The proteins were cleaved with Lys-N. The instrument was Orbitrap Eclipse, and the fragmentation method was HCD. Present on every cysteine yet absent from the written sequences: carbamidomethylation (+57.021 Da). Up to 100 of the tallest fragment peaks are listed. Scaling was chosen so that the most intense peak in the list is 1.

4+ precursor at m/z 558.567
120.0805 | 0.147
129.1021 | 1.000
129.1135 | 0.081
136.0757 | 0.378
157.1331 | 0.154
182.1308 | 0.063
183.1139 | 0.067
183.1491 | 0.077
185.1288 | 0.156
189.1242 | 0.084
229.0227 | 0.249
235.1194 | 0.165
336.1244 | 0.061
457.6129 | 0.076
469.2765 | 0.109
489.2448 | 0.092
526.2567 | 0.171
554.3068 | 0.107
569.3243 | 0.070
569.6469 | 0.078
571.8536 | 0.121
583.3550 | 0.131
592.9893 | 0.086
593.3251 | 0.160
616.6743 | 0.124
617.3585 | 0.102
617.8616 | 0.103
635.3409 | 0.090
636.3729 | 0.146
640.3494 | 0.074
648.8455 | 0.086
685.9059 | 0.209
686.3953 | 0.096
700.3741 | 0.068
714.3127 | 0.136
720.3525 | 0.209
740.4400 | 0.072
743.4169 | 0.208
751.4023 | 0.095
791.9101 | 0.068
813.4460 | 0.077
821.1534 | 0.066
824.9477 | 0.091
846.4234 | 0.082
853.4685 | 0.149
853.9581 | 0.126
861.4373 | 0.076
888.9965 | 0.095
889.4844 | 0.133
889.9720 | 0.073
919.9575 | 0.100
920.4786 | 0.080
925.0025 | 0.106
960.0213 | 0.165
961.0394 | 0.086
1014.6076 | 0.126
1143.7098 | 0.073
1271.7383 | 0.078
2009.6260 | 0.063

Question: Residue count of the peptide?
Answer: Residue count: 21.

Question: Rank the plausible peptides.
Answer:
- KALAAAGYDVEKNNSRIKLGL 0.85
- KALAAAGYDVEKNNSRIKLGI 0.15
These differ only by I and L, which have the same mass.

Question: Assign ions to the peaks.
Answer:
* 129.1135 = imm(R)
* 136.0757 = imm(Y)
* 182.1308 = b2-18
* 183.1139 = b2-17
* 189.1242 = y2
* 457.6129 = y12^3
* 554.3068 = parent-17^4
* 571.8536 = y10^2
* 583.3550 = b7
* 592.9893 = y16^3
* 593.3251 = y16^3 M+1
* 616.6743 = y17^3
* 636.3729 = y11^2
* 640.3494 = y18^3
* 685.9059 = y12^2
* 743.4169 = y13^2
* 824.9477 = y14^2
* 853.4685 = y15^2
* 861.4373 = b9
* 888.9965 = y16^2
* 960.0213 = y18^2
* 1014.6076 = y9
* 1271.7383 = y11

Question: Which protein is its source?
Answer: Histone H1.4 (H1-4, P10412), residues 64 to 84 (not unique: other genes encoding it, 3).

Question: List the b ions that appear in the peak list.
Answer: b7 and b9.